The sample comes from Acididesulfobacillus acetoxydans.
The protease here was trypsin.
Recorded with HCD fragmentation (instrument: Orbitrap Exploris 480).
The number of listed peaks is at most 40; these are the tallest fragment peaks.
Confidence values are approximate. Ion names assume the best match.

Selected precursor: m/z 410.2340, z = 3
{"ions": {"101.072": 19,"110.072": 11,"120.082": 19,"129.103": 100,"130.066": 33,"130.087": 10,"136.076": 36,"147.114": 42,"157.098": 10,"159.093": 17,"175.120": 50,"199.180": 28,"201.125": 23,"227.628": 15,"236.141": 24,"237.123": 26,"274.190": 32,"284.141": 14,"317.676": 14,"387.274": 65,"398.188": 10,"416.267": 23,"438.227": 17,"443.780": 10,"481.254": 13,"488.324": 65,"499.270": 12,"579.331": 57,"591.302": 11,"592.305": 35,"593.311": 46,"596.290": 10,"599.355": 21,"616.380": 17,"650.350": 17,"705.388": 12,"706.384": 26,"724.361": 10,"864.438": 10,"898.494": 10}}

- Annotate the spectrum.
  175.120 y1, 274.190 y2, 387.274 y3, 488.324 y4, 616.380 y5, 157.098 b3^2+, 499.270 b4, 599.355 y5-NH3, 898.494 y7-H2O, 481.254 b4-H2O, 596.290 b5-NH3, 398.188 internal PWN, 101.072 imm Q, 159.093 imm W

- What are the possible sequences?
  KSPWNQTLVR
Reliability: confident, 99%

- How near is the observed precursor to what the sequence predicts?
  The m/z calculates to 410.2314, so the error is +6.3 ppm.